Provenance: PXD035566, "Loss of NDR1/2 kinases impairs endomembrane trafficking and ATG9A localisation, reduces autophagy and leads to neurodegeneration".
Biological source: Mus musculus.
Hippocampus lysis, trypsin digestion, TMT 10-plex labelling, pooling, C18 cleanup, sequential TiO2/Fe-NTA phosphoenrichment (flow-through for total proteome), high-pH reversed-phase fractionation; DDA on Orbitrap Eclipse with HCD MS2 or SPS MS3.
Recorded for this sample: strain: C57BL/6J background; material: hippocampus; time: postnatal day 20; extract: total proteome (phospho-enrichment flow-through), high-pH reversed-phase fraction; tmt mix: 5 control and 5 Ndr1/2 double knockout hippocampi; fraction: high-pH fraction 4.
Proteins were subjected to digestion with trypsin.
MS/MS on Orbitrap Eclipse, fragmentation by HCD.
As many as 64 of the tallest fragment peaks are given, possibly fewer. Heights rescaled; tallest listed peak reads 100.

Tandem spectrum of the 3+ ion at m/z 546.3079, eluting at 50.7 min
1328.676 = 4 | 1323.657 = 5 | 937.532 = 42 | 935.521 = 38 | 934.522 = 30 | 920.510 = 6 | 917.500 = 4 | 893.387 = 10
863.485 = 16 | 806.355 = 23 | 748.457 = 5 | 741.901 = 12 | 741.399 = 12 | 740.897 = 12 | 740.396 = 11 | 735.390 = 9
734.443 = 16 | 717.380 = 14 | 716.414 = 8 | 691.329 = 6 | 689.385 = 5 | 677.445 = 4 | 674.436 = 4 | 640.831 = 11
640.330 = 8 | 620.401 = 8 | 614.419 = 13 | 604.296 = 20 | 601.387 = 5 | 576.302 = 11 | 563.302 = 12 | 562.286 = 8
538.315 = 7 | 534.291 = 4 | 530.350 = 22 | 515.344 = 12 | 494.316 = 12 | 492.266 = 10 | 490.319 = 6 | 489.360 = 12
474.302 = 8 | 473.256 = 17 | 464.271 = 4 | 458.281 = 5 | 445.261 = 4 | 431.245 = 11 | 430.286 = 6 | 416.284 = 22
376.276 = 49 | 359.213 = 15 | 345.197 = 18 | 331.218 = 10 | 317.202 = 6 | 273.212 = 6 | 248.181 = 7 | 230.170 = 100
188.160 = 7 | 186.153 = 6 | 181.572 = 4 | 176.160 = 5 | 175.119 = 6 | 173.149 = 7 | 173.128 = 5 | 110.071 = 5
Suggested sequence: [TMT6plex]-SNMEDSIVRK[TMT6plex], 99%
Modifications: a TMT 6/10/11-plex tag on the N-terminus and a TMT 6/10/11-plex tag on K10 | Precursor error: -0.1 ppm | Intensity explained: 34% | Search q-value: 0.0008 | Taxon: Mus musculus | Measured neutral mass: 1635.902 Da
Ions assigned: y(1) +K[TMT6plex] = 376.28 | y(5)++ = 416.28 | y(7)++ +ED = 538.32 | y(7)+++ = 359.21 | b(1) +[TMT6plex]-S = 317.20 | b(2) +N = 431.25 | b(3) +M = 562.29 | b(4) +E = 691.33 | b(5) +D = 806.36 | b(6) +S = 893.39 | y(3)-NH3 = 614.42 | a(3) = 534.29 | cleaved tag = 230.17